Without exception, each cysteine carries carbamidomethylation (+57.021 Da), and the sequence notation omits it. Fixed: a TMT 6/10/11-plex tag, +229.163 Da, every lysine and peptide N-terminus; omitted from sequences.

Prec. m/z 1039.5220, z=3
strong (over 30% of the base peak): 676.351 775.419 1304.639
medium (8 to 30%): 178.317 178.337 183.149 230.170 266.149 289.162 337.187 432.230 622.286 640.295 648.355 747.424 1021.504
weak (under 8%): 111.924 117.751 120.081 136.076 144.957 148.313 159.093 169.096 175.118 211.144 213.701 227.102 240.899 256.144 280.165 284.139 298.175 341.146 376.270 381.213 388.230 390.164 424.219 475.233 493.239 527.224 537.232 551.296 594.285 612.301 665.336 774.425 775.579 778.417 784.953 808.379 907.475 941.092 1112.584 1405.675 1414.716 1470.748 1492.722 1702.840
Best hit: SDPFVPPAASSEPLSTPWNELNYVGGR
Probability correct: 99%
Elemental formula: C138[13C]4H211N34[15N]O44
Theoretical neutral mass: 3115.5454 Da
Precursor error: -0.4 ppm
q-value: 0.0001
Taxon: Homo sapiens
Observed mass: 3115.544 Da
Order not fixed by the main ion series: S1-D2, P3-F4, P6-E12, P13-L14, P17-W18
Ions assigned: 120.081 (imm. F); 136.076 (imm. Y); 159.093 (imm. W); 169.096 (PA internal); 175.118 (y1); 183.149 (PL-CO internal); 211.144 (PL internal); 227.102 (EP internal); 230.170 (intact tag); 256.144 (PW-CO internal); 266.149 (PPA internal); 280.165 (PLS-H2O internal); 284.139 (PW internal); 289.162 (y3); 298.175 (PLS internal); 337.187 (PPAA internal); 388.230 (y4); 424.219 (PPAAS internal); 432.230 (b2); 527.224 (PWNE internal); 551.296 (y5); 648.355 (a4); 665.336 (y6); 676.351 (b4); 747.424 (a5); 775.419 (b5); 778.417 (y7); 907.475 (y8); 1021.504 (y9); 1304.639 (y11); 1405.675 (y12); 1414.716 (b12); 1492.722 (y13); 1702.840 (y15)

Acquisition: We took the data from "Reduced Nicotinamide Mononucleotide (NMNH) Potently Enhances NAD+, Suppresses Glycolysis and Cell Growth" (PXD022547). The material is from Homo sapiens. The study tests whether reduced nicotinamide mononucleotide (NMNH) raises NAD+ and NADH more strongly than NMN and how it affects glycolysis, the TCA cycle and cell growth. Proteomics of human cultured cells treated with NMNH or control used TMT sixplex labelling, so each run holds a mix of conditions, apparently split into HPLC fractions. Proteins were cut into peptides with trypsin. Precursors were fragmented using HCD; instrument: Orbitrap Fusion Lumos.